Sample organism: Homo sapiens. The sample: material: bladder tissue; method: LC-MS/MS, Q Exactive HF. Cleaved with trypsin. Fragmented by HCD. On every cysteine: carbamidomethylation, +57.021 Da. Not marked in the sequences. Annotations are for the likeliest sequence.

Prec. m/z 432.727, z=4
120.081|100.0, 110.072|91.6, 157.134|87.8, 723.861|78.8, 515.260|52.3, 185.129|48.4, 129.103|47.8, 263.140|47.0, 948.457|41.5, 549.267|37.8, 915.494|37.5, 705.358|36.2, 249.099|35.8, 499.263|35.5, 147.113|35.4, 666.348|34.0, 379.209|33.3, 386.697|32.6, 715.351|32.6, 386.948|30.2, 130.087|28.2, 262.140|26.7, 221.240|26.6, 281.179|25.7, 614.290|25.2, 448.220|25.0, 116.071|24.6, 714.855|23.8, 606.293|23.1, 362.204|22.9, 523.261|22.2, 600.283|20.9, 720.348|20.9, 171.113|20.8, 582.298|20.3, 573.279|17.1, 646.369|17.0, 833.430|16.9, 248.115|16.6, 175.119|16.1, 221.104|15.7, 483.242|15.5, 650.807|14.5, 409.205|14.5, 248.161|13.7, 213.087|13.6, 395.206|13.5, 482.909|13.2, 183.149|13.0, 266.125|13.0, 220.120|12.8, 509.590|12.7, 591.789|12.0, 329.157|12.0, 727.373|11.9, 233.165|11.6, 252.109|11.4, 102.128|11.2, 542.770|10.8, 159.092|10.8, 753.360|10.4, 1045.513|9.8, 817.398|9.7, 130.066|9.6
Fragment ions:
147.113  y1 +K
248.161  y2 +T
362.204  y3 +N
499.263  y4 +H
614.290  y5 +D
727.373  y6 +I
666.348  y11^2
723.861  y12^2 +N(+0.98)
482.909  y12^3
515.260  y13^3 +P
386.697  y13^4
185.129  b2 +IA
129.103  y1-H2O
130.087  y1-NH3
116.071  y2-NH3^2
714.855  y12-H2O^2
715.351  y12-NH3^2
157.134  a2
213.087  int PN(+0.98)
252.109  int HN
329.157  int N(+0.98)GR
523.261  int PN(+0.98)GRP
110.072  Imm-H
120.081  Imm-F
386.948  y13^4 13C
483.242  y12^3 13C
ID: IAPN(+0.98)GRPFFIDHNTK
P(correct): 0.99
Modified residues: deamidation on N4 | Elemental formula: C79H118N22O22 | Share of listed intensity explained: 55% | Backbone bonds with an ion: 9 of 14 | Protein: E3 ubiquitin-protein ligase NEDD4-like (NEDD4L, Q96PU5)
Probable second peptide in the scan: LQHPLGVTWDK/3 at m/z 431.90, with y2 262.140, b3 379.209, y3 448.220, y4 549.267, b6 646.369, y6 705.358, y8 915.494